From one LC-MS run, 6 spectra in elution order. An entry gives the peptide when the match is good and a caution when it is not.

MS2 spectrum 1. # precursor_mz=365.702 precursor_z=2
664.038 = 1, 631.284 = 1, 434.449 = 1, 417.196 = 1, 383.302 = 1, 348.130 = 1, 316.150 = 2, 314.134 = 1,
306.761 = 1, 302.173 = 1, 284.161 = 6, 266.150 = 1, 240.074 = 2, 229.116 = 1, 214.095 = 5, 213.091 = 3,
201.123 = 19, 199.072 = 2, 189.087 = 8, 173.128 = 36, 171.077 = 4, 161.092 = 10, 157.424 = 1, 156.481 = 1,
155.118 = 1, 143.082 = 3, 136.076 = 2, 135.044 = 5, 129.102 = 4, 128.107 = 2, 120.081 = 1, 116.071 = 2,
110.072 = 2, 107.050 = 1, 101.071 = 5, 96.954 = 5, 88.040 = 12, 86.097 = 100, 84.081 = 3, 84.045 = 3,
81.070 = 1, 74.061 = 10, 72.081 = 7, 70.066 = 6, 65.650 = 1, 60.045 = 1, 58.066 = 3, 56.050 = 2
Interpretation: unidentified

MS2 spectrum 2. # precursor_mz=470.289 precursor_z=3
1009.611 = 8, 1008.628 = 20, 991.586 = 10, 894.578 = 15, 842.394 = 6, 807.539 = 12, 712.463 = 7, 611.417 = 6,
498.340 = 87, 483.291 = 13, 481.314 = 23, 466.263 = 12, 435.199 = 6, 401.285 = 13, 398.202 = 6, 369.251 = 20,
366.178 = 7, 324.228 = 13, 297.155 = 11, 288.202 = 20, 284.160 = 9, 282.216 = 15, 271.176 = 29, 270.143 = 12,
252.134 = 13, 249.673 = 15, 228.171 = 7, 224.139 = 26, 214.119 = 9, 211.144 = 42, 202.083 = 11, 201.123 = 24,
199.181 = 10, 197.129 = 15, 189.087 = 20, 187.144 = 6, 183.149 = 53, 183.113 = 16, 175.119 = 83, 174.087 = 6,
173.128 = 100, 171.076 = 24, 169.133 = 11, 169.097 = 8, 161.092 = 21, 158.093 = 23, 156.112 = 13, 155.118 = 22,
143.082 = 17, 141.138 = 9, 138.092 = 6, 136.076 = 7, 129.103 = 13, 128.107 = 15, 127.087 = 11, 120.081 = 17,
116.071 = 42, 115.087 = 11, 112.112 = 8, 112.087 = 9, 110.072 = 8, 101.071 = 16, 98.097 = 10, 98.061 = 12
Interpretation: ISTVNS(-18.01)LTLPILR
Probability: 40%
Other possibilities: ISTVNSLT(-18.01)LPILR 40%
The doubt is over which residue is modified.
Assigned peaks for the leading candidate: R-NH3 immonium = 112.087, y1-NH3 = 158.093, int(ST-CO) = 161.092, int(ST-H2O) = 171.076, a2 = 173.128, y1 = 175.119, b2-H2O = 183.113, int(LP-CO) = 183.149, int(ST) = 189.087, b2 = 201.123, int(LP) = 211.144, int(VN) = 214.119, y4++ = 249.673, y2-NH3 = 271.176, b3-H2O = 284.160, y2 = 288.202, int(NS(-18.01)L) = 297.155, int(LPI) = 324.228, int(NS(-18.01)LT) = 398.202, y3 = 401.285, y4-NH3 = 481.314, y4 = 498.340, y5 = 611.417, y6 = 712.463, y7-H2O = 807.539, y8 = 894.578, y9-NH3 = 991.586, y9 = 1008.628

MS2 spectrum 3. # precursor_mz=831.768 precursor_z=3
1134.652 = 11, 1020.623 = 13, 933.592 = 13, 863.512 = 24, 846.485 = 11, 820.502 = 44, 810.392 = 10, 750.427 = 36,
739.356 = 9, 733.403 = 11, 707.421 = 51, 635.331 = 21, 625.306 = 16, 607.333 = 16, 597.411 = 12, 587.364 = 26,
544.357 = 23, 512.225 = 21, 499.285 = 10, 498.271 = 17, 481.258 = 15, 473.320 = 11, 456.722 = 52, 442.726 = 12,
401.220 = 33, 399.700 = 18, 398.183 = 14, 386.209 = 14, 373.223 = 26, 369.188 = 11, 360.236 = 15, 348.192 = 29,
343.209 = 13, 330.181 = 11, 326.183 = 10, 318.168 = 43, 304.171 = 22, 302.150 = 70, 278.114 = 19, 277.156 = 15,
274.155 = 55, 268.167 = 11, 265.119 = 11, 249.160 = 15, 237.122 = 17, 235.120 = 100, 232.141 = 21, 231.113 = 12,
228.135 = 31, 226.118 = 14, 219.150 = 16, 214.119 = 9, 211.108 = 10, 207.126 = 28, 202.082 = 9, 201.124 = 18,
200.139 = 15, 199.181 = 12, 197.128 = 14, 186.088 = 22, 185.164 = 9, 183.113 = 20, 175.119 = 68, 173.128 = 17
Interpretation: NAMFVPHYNLNANSVLYALKGR isolated at M+1
Probability: 90%
Assigned peaks: y1 = 175.119, b2 = 186.088, y2 = 232.141, y3-NH3 = 343.209, y3 = 360.236, y4 = 473.320, y5 = 544.357, y6 = 707.421, y7 = 820.502

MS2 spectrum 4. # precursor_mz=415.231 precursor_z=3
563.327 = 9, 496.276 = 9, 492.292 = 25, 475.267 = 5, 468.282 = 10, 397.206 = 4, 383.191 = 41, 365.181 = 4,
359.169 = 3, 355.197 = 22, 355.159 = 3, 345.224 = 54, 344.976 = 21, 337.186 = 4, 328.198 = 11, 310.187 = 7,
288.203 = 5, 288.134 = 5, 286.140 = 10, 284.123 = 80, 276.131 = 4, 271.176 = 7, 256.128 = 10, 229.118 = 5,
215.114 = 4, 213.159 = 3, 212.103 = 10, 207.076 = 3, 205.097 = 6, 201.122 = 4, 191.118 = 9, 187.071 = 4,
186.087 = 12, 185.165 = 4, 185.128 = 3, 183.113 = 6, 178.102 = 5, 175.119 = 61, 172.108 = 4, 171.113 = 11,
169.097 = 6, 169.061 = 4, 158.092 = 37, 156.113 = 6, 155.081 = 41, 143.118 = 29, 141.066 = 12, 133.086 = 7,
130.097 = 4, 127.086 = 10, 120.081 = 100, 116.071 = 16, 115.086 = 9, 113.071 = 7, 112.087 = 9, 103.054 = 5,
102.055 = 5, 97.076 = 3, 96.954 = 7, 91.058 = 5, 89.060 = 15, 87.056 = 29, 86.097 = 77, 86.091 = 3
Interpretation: PGEVLANAFGLR
Probability: 99%
Assigned peaks: L/I immonium = 86.097, N immonium = 87.056, E immonium = 102.055, R-NH3 immonium = 112.087, F immonium = 120.081, a2 = 127.086, int(GL-CO) = 143.118, b2 = 155.081, y1-NH3 = 158.092, int(GE-H2O) = 169.061, int(GL) = 171.113, y1 = 175.119, int(LA) = 185.128, int(VL-CO) = 185.165, int(AN) = 186.087, int(GE) = 187.071, int(EV-CO) = 201.122, int(FG) = 205.097, int(VL) = 213.159, int(EV) = 229.118, a3 = 256.128, y2-NH3 = 271.176, b3 = 284.123, int(GEV) = 286.140, y2 = 288.203, y3-NH3 = 328.198, y3 = 345.224, a4 = 355.197, b4-H2O = 365.181, b4 = 383.191, a5 = 468.282, y4-NH3 = 475.267, y4 = 492.292, b5 = 496.276, y5 = 563.327

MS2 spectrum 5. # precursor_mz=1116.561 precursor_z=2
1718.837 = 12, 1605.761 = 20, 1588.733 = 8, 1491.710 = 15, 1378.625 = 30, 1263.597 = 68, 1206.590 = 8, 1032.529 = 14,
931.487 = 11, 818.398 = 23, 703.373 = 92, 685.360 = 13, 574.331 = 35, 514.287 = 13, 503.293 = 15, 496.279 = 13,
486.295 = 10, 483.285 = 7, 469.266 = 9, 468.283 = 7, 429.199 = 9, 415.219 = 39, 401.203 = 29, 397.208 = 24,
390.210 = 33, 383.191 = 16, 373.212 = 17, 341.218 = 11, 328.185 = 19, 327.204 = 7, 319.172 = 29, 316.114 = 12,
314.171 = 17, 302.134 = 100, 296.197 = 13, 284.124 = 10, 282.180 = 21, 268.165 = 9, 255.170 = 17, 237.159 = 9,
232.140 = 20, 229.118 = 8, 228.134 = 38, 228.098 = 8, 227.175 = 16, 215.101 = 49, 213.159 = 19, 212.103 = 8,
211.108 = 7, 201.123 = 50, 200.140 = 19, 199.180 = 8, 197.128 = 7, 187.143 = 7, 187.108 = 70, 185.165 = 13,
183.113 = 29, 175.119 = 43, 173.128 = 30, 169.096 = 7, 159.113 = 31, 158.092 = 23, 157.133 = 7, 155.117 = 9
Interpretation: ISVDVLNLDGC(+71.04)TIDEALASGR
Probability: 75%
Assigned peaks: y1-NH3 = 158.092, int(SV-CO) = 159.113, int(SV-H2O) = 169.096, a2 = 173.128, y1 = 175.119, b2-H2O = 183.113, int(VL-CO) = 185.165, int(SV) = 187.108, int(LN-CO) = 200.140, b2 = 201.123, int(VL) = 213.159, int(VD) = 215.101, int(LN) = 228.134, int(LD) = 229.118, y2 = 232.140, b3-H2O = 282.180, int(SVD-H2O) = 284.124, int(SVD) = 302.134, int(VDV) = 314.171, int(DEA) = 316.114, y3 = 319.172, int(VLN) = 327.204, int(DVL) = 328.185, int(LNL) = 341.218, y4 = 390.210, b4-H2O = 397.208, int(SVDV) = 401.203, b4 = 415.219, int(IDEA) = 429.199, a5 = 486.295, b5-H2O = 496.279, y5 = 503.293, b5 = 514.287, y6 = 574.331, y7-H2O = 685.360, y7 = 703.373, y8 = 818.398, y9 = 931.487, y10 = 1032.529, y12 = 1263.597, y13 = 1378.625, y14 = 1491.710, y15-NH3 = 1588.733, y15 = 1605.761, y16 = 1718.837

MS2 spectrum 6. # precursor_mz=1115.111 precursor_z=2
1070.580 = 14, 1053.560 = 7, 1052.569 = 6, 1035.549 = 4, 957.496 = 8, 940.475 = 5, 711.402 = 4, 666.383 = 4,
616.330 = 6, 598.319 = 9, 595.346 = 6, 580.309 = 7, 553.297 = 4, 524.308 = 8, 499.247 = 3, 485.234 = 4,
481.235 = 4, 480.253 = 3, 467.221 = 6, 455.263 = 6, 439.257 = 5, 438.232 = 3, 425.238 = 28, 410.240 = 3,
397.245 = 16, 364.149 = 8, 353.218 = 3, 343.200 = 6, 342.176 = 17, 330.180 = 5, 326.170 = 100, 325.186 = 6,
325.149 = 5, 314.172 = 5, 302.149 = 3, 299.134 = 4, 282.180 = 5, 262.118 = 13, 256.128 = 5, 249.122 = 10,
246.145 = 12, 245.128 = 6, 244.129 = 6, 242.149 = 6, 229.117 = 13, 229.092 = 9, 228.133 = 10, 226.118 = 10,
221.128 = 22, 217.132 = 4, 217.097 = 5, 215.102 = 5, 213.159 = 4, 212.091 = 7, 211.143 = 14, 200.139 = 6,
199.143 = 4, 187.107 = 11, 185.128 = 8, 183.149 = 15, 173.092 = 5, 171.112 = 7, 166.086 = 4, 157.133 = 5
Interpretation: LAGTSSVINNLPLDVVAATFNL
Probability: 90%
Assigned peaks: a2 = 157.133, b2 = 185.128, int(AAT-H2O) = 226.118, y2-H2O = 228.133, y2-NH3 = 229.117, b3 = 242.149, int(AAT) = 244.129, y2 = 246.145, int(DVV) = 314.172, b4-H2O = 325.186, int(PLD) = 326.170, int(INN) = 342.176, b4 = 343.200, int(PLDV) = 425.238, int(LPLD) = 439.257, int(INNL) = 455.263, b6-H2O = 499.247, int(PLDVV) = 524.308, int(PLDVVA) = 595.346, b7-H2O = 598.319, b7 = 616.330, b8-H2O = 711.402, b10-NH3 = 940.475, b10 = 957.496, b11-H2O = 1052.569, b11-NH3 = 1053.560, b11 = 1070.580

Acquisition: Proteins were proteolysed with trypsin. Fragment ions were generated by HCD.